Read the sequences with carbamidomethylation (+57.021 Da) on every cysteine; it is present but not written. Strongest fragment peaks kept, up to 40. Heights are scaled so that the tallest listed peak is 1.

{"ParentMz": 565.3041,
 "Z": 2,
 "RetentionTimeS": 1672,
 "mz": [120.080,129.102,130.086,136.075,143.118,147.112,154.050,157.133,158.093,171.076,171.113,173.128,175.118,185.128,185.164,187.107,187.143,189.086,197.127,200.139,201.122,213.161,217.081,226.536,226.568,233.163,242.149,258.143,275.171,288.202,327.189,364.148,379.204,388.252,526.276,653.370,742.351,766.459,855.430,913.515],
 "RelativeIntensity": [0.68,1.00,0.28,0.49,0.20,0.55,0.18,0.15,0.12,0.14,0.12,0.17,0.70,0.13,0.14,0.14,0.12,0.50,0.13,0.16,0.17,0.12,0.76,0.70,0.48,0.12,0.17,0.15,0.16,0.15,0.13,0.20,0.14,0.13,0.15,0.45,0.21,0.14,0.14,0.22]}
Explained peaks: Imm-F 120.080, y1-18 129.102, y1-17 130.086, y1 147.112, a2 189.086, b2 217.081, internal-QL 242.149, y2-17 258.143, y2 275.171, y5^2 327.189, b3 364.148, y3 388.252, internal-FLHQ 526.276, y5 653.370, b6 742.351, y6 766.459, b7 855.430, y7 913.515
Sequence: SEFLHQLQK
Match probability: 0.99
Mods: none; Calculated monoisotopic mass: 1128.5928 Da; Precursor mass error: +0.8 ppm; Share of listed intensity explained: 55%; Cleavages seen: 6 of 8; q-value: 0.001; Precursor neutral mass: 1128.594 Da

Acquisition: Sample conditions: material: tomb wall material. The protease here was trypsin. Source instrument: Orbitrap Exploris 480.